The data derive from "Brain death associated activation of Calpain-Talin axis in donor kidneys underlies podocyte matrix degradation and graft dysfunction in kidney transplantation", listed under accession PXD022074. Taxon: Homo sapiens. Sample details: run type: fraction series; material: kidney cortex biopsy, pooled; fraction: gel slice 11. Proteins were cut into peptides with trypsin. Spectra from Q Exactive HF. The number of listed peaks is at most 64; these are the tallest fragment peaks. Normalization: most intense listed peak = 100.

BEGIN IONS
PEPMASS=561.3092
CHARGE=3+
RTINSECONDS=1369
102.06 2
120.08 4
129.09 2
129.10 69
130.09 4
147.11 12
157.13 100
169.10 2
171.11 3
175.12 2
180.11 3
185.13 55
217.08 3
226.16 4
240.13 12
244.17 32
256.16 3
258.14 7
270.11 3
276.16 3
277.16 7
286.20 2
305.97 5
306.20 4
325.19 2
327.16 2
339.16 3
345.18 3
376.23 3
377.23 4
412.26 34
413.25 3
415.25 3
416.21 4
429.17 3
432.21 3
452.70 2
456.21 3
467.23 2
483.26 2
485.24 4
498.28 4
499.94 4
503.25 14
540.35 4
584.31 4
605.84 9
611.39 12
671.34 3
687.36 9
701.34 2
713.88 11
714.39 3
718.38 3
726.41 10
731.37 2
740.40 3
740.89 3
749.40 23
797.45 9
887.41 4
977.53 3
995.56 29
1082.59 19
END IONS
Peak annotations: y1 +K (147.11), y2 +P (244.17), y4 +PA (412.26), y5 +K (540.35), y6 +A (611.39), y6++ (306.20), y7 +D (726.41), y8 +A (797.45), y10 +PT (995.56), y10++ (498.28), y11 +S (1082.59), y12++ +K (605.84), y14++ +SE (713.88), y15++ +A (749.40), y15+++ (499.94), b2 +AL (185.13), b3 +A (256.16), b7 (687.36), y1-H2O (129.10), y1-NH3 (130.09), y2-H2O (226.16), y10-H2O (977.53), y15-H2O++ (740.40), y15-NH3++ (740.89), b4-H2O (325.19), a2 (157.13), int. PA (169.10), int. SE (217.08), int. EK-H2O (240.13), int. EK (258.14), int. SEK (345.18), int. ASEK (416.21), int. SEKS (432.21), int. PTADA (456.21), int. PTADAK (584.31), imm. E (102.06)
Leading candidate: ALASEKSPTADAKPAPK (99%)
Calculated monoisotopic mass: 1680.9046 Da; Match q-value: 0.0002; From protein: Ladinin-1 (LAD1, O00515); Protein's organism: Homo sapiens; Residues whose order the peaks leave open: A1-L2, S4-E5, P8-T9, P14-A15